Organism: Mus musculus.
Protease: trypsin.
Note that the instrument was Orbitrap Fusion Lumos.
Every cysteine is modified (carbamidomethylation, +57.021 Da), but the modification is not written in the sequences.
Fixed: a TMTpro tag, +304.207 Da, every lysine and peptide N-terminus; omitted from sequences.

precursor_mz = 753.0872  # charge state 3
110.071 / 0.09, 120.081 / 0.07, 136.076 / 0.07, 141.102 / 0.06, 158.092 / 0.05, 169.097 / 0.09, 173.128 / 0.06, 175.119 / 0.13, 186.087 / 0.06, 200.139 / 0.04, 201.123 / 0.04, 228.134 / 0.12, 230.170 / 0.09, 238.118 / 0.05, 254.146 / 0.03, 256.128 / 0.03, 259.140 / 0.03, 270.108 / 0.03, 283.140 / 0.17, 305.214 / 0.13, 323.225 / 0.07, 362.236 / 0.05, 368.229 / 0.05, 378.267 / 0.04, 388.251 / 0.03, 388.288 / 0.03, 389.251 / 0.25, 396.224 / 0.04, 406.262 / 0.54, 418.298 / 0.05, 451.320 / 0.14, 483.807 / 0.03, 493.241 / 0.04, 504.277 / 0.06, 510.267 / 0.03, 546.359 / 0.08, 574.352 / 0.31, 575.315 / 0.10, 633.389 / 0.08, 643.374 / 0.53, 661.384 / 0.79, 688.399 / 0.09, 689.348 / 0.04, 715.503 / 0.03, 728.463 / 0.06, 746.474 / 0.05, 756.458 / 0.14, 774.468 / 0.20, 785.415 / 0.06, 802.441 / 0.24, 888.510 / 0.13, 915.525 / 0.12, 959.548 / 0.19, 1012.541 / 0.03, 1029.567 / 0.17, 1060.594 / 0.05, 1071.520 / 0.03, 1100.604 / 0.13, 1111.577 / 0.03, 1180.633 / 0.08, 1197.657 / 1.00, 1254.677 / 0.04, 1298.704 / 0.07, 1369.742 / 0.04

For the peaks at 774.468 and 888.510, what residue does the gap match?
The difference is 114.042, which corresponds to asparagine (N), residue mass 114.043.

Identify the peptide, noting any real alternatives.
{"TPASINATPANINLADLTR": 0.99}

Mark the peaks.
[(141.102, "PA-CO internal"), (158.092, "y1-NH3"), (169.097, "PA internal"), (173.128, "SI-CO internal"), (175.119, "y1"), (186.087, "NA internal"), (200.139, "IN-CO internal"), (201.123, "SI internal"), (228.134, "IN internal"), (238.118, "PAS-H2O internal"), (256.128, "PAS internal"), (259.140, "y2-NH3"), (283.140, "PAN internal"), (305.214, "intact tag"), (378.267, "a1"), (389.251, "y3"), (396.224, "PANI internal"), (406.262, "b1"), (504.277, "y4"), (510.267, "PANIN internal"), (546.359, "a3"), (574.352, "b3"), (575.315, "y5"), (633.389, "a4"), (643.374, "b4-H2O"), (661.384, "b4"), (688.399, "y6"), (746.474, "a5"), (756.458, "b5-H2O"), (774.468, "b5"), (785.415, "y7-NH3"), (802.441, "y7"), (888.510, "b6"), (915.525, "y8"), (959.548, "b7"), (1012.541, "y9-NH3"), (1029.567, "y9"), (1060.594, "b8"), (1100.604, "y10"), (1180.633, "y11-NH3"), (1197.657, "y11"), (1298.704, "y12"), (1369.742, "y13")]

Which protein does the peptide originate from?
Transcription elongation factor SPT6 (Supt6h, Q62383), residues 1532 to 1550 (not unique: other genes encoding it, 1).